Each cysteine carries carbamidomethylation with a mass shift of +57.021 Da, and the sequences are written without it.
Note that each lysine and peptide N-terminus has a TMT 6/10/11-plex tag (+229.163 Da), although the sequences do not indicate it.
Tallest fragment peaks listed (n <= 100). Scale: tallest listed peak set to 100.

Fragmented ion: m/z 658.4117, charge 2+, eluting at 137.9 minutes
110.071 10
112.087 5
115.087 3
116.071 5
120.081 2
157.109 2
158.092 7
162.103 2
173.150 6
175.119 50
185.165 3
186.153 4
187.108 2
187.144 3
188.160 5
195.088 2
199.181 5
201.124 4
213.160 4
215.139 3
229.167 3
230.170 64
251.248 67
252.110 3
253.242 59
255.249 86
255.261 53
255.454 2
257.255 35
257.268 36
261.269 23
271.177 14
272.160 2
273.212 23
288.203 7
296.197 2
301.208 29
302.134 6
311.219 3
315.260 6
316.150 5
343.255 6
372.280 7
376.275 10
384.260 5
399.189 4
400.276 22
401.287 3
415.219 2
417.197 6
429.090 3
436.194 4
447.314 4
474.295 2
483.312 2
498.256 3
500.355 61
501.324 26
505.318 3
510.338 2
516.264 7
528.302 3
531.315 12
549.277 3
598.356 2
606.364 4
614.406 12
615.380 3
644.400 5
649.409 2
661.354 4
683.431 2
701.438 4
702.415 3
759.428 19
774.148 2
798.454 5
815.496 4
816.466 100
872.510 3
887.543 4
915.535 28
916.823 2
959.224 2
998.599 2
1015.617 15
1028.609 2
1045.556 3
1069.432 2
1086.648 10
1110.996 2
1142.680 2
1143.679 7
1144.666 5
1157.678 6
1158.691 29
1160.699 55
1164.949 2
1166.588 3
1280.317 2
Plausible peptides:
1. AVTLSDVLLR (confident)
Modifications: only the fixed ones; Formula: C56[13C]4H107N14[15N]O17; Monoisotopic mass: 1314.8074 Da; Precursor error: +1.1 ppm; Bond coverage: 9 of 9; From protein: Uncharacterized protein (A0A3Q2DA05); Residues: 54-63
Fragment matches: imm. R-NH3 112.087; y1-H2O 157.109; y1-NH3 158.092; y1 175.119; whole tag 230.170; y2-NH3 271.177; a1 273.212; y2 288.203; b1 301.208; int. SDV 302.134; int. LSD 316.150; a2 372.280; y3-NH3 384.260; b2 400.276; y3 401.287; int. LSDV 415.219; int. TLSD 417.197; b3-H2O 483.312; y4 500.355; b3 501.324; y5-NH3 598.356; b4 614.406; y5 615.380; parent-H2O 2+ 649.409; b5-H2O 683.431; b5 701.438; y6 702.415; b6-H2O 798.454; y7 815.496; b6 816.466; a7 887.543; b7 915.535; y9 1015.617

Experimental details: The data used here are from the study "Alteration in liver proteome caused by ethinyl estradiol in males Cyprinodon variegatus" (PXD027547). Species sampled: Cyprinodon variegatus. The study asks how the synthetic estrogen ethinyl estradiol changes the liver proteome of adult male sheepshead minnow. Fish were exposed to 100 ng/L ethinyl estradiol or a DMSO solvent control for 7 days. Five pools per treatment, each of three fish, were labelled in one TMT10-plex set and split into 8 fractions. Conditions of this sample: run type: fraction series; material: liver; sex: male; TMT mix: 5 ethinyl estradiol 100 ng/L pools and 5 solvent control (DMSO) pools; time: 7 days exposure. The digesting enzyme was trypsin. For these measurements the instrument was LTQ Orbitrap Elite.